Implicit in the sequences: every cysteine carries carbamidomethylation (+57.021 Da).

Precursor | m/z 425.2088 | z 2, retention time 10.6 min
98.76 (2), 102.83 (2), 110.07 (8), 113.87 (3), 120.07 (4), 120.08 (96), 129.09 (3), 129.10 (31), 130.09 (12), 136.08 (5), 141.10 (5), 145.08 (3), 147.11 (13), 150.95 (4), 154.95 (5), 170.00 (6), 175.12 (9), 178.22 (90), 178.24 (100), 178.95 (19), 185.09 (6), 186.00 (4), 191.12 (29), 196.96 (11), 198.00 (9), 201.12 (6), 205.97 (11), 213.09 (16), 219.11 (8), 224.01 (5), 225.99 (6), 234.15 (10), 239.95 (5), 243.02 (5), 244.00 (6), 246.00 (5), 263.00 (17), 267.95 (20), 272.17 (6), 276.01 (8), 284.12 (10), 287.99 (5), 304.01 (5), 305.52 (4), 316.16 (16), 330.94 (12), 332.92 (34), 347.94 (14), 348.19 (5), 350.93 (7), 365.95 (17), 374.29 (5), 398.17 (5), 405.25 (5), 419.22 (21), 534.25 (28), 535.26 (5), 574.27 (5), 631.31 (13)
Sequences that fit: {"FAPDANSK": "99%"}
PTMs: none | Formula: C37H56N10O13 | Theoretical neutral mass: 848.4028 Da | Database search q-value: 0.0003 | Residues the ladder does not order: F1-A2
Matched peaks:
98.76 2 none
102.83 2 none
110.07 8 none
113.87 3 none
120.07 4 none
120.08 96 F immonium
129.09 3 none
129.10 31 y1-H2O
130.09 12 y1-NH3
136.08 5 none
141.10 5 none
145.08 3 none
147.11 13 y1
150.95 4 none
154.95 5 none
170.00 6 none
175.12 9 none
178.22 90 none
178.24 100 none
178.95 19 none
185.09 6 none
186.00 4 none
191.12 29 a2
196.96 11 none
198.00 9 none
201.12 6 none
205.97 11 none
213.09 16 none
219.11 8 b2
224.01 5 none
225.99 6 none
234.15 10 y2
239.95 5 none
243.02 5 none
244.00 6 none
246.00 5 none
263.00 17 none
267.95 20 none
272.17 6 none
276.01 8 none
284.12 10 APD internal
287.99 5 none
304.01 5 none
305.52 4 none
316.16 16 y6++
330.94 12 none
332.92 34 none
347.94 14 none
348.19 5 y3
350.93 7 none
365.95 17 none
374.29 5 none
398.17 5 none
405.25 5 none
419.22 21 y4
534.25 28 y5
535.26 5 none
574.27 5 none
631.31 13 y6

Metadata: Sample species: Arabidopsis thaliana. The study asks whether the Arabidopsis histone chaperone ASF1 works with the HIRA (H3.3) or CAF-1 (H3.1) deposition pathway. Immunoprecipitation-mass spectrometry of tagged ASF1A and ASF1B from inflorescences identified interacting proteins, alongside genetic, chromatin and transcriptomic analyses of asf1 mutants. Sample conditions: strain: Col-0; method: IP-MS, 140 min gradient, Orbitrap. Peptides were produced with trypsin as the protease. Fragmentation technique: HCD.